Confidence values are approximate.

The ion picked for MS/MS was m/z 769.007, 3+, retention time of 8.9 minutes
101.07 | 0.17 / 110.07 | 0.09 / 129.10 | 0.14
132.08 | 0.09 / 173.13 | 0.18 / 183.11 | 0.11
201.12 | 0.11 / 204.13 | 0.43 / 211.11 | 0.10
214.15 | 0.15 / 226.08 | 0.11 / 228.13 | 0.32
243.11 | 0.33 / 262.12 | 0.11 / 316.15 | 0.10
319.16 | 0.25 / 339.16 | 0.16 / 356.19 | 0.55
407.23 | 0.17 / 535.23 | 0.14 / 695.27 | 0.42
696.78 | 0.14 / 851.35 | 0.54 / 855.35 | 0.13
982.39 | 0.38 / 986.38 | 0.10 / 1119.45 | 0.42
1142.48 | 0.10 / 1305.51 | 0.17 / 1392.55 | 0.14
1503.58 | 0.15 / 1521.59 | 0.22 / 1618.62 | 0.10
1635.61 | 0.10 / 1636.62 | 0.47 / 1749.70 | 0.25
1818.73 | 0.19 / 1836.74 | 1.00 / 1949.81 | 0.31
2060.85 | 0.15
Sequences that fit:
1. INQISLDESGEHMGVC(+57.02)SEDGK - 99%
Matched intensity: 89% | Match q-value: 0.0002 | Neutral mass: 2303.999 Da
Labelled peaks: immonium Q 101.07, immonium H 110.07, y1-H2O 129.10, internal IS-CO 173.13, internal IS-H2O 183.11, internal IS 201.12, y2 204.13, b2-NH3 211.11, b2 228.13, internal NQ 243.11, internal SLD 316.15, y3 319.16, b3-NH3 339.16, b3 356.19, y5 535.23, y6 695.27, y13^2 696.78, y8 851.35, y9 982.39, y10 1119.45, y12 1305.51, y13 1392.55, y14-H2O 1503.58, y14 1521.59, y15-H2O 1618.62, y15 1636.62, y16 1749.70, y17-H2O 1818.73, y17 1836.74, y18 1949.81, y19-NH3 2060.85

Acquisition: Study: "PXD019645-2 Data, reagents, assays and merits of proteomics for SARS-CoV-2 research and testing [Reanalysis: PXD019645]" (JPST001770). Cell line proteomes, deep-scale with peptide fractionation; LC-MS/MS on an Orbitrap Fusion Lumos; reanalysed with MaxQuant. The sample was digested using trypsin. MS used: Orbitrap Fusion Lumos.